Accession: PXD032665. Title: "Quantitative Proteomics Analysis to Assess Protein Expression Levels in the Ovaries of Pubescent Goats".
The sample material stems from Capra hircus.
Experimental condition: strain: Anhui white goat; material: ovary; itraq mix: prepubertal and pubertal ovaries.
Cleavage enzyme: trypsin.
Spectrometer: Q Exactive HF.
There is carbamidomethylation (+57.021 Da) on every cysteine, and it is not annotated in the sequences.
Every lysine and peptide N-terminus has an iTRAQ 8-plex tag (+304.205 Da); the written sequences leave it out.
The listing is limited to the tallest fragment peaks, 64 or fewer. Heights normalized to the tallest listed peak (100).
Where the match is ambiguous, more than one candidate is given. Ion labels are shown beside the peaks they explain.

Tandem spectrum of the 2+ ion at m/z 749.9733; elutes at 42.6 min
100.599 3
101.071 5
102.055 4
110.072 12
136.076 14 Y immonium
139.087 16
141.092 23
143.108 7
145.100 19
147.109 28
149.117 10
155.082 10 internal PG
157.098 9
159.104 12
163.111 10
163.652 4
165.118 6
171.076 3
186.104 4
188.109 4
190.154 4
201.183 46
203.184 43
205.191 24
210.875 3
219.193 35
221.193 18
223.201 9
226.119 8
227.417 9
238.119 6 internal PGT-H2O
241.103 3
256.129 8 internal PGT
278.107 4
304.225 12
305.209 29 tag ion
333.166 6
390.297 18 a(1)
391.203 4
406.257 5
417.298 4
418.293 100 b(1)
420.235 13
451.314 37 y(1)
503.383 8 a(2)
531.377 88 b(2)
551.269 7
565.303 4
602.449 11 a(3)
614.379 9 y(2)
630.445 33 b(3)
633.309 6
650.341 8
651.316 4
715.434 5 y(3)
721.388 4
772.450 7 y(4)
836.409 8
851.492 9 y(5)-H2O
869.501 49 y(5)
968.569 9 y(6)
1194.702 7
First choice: LLVPGTYK
Confidence in the match: 0.99
Mods: only the fixed ones
Share of listed intensity explained: 49%
Bonds covered: 7 of 7
Source protein: Carboxypeptidase D (CPD, A0A452ETV6)
Taxon: Capra hircus
Precursor neutral mass: 1497.932 Da
Stretches of unproven order: none